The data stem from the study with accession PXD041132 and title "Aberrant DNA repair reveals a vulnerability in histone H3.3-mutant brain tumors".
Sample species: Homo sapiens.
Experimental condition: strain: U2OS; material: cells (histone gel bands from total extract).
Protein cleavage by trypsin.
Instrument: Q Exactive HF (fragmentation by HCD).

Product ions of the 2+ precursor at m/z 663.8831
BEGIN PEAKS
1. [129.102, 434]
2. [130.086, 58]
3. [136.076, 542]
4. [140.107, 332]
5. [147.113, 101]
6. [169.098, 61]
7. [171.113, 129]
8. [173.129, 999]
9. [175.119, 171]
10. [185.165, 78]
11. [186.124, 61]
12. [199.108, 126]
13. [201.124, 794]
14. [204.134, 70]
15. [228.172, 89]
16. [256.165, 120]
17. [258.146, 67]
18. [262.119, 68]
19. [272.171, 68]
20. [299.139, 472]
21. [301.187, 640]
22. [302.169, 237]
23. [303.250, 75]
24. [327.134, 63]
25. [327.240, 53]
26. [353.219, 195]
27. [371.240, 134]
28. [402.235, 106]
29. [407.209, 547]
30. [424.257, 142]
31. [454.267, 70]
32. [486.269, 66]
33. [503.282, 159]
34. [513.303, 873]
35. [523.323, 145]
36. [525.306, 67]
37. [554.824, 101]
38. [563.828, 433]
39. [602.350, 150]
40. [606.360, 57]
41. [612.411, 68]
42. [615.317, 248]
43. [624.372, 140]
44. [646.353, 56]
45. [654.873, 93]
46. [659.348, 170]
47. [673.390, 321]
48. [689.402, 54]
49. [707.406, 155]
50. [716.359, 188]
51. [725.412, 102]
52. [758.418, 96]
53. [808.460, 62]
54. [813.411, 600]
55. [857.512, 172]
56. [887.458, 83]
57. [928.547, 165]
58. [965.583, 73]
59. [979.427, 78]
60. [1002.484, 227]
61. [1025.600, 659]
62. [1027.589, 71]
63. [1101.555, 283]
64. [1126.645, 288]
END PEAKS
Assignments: 147.113 is y1; 204.134 is y2; 301.187 is y3; 402.235 is y4; 503.282 is y5; 602.350 is y6; 673.390 is y7; 857.512 is y8; 928.547 is y9; 1025.600 is y10; 513.303 is y10(2+); 1126.645 is y11; 563.828 is y11(2+); 201.124 is b2; 302.169 is b3; 725.412 is b7; 129.102 is y1-H2O; 130.086 is y1-NH3; 186.124 is y2-H2O; 554.824 is y11-H2O(2+); 707.406 is b7-H2O; 454.267 is b9-H2O(2+); 173.129 is a2; 654.873 is p-H2O(2+); 169.098 is internal PA; 171.113 is internal AV; 199.108 is internal TP; 228.172 is internal AK(prop)-CO; 256.165 is internal AK(prop); 353.219 is internal PAK(prop); 424.257 is internal PAK(prop)A; 523.323 is internal PAK(prop)AV; 624.372 is internal PAK(prop)AVT
Peptide call: TVTPAK(prop)AVTTPGK (fairly high)
Modified residues: propionylation on K6 | Chemical formula: C59H103N15O19 | Monoisotopic mass: 1325.7555 Da | Precursor error: -2.9 ppm | Bonds covered: 11 of 12 | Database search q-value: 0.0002 | Protein's organism: Homo sapiens | Order not shown by the fragments: T1-V2